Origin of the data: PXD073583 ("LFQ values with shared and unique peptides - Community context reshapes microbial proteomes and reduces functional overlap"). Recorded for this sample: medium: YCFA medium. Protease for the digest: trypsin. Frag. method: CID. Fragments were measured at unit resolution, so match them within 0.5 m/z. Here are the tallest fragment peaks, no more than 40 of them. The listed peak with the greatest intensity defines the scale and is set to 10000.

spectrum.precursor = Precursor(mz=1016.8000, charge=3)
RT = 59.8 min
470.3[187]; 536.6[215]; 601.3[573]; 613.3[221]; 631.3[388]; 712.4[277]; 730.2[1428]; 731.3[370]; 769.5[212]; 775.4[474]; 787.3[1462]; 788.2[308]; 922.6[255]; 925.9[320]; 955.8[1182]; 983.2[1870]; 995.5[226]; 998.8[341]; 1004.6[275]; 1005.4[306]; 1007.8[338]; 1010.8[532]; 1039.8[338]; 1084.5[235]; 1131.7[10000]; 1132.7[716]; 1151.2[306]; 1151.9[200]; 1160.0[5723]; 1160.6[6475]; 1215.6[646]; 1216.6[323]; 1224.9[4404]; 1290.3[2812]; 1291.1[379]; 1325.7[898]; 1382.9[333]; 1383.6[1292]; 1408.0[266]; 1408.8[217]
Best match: ALVDAMEGPSINSTITM(ox)DDGGATDHVAESK (strong)
Mods: oxidation on M17
Cleavages seen: 11 of 29
Protein's organism: Butyrivibrio fibrisolvens
Peak labels: b5 = 470.3, b6 = 601.3, b7-18 = 712.4, b7 = 730.2, b7 isotope = 731.3, y15^2+ = 775.4, b8 = 787.3, b8 isotope = 788.2, y18^2+ = 925.9, y28^3+ = 955.8, y19^2+ = 983.2, parent-18^3+ = 1010.8, b11 = 1084.5, y22^2+ = 1131.7, y23^2+ = 1160.0, y24-18^2+ = 1215.6, y24^2+ = 1224.9, y25^2+ = 1290.3, y26^2+ = 1325.7, y27^2+ = 1383.6, b28^2+ = 1408.0